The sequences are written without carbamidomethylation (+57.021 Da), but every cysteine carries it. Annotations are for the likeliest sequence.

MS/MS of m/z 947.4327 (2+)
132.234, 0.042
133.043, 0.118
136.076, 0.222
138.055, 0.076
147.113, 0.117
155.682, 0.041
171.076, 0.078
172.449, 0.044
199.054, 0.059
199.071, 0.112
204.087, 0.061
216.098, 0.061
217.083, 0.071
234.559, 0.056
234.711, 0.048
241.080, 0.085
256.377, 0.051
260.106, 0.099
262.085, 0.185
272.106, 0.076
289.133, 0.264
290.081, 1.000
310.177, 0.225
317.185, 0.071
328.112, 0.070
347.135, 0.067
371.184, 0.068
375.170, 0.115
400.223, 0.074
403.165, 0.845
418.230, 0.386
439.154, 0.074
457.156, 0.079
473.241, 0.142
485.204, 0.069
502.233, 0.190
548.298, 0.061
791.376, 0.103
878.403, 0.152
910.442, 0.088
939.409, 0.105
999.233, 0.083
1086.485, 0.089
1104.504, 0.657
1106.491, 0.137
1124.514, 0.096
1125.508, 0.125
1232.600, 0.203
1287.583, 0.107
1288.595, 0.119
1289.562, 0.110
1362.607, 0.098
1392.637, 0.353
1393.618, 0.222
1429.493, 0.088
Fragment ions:
133.043: a_1
136.076: Imm-Y
147.113: y_1
199.071: internal ES-H2O
217.083: internal ES
260.106: internal VC
262.085: a_2
289.133: internal CK
290.081: b_2
310.177: y_2
375.170: a_3
403.165: b_3
473.241: y_3
502.233: b_4
791.376: y_6
878.403: y_7
1086.485: y_9-H2O
1104.504: y_9
1232.600: y_10
1392.637: y_11
Assignment: CELVCKPESGNFYYK
ID confidence: near certain
Mods: only the fixed ones
Molecular formula: C84H124N20O26S2
Monoisotopic mass: 1892.8437 Da
Precursor mass error: +3.8 ppm
Cleavages seen: 10 of 14
Neutral mass: 1892.851 Da
Residues whose order the peaks leave open: C1-E2, P7-E8, G10-F12

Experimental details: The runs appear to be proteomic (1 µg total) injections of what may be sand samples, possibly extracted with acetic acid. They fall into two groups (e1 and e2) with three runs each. Proteins were cut into peptides with trypsin. Tandem mass spectra were obtained by HCD.